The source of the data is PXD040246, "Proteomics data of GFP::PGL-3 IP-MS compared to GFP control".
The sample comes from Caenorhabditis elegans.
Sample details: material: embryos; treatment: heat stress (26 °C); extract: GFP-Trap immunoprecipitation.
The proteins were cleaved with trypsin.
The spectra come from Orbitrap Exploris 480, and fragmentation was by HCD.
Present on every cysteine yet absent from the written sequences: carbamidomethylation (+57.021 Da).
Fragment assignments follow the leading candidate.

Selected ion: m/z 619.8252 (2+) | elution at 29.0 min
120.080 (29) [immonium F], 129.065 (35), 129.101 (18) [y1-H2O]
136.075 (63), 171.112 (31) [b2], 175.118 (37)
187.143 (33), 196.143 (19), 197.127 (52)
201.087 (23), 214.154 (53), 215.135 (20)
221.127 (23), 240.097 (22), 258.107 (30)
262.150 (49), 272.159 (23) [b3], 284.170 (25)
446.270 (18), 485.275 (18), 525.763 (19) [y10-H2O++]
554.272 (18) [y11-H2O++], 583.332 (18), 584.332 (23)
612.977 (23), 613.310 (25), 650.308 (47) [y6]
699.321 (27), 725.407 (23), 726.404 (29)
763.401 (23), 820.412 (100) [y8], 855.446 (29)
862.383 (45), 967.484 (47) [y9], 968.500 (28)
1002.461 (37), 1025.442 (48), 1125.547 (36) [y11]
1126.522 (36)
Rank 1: IGTFGINSNSTK, probability 99%
Mods: none; Chemical formula: C53H87N15O19; Theoretical neutral mass: 1237.6303 Da; Protein match: Alanine--glyoxylate aminotransferase (agxt-1, Q94055); Species: Caenorhabditis elegans; Observed mass: 1237.636 Da; Order not fixed by the main ion series: G5-I6, N7-K12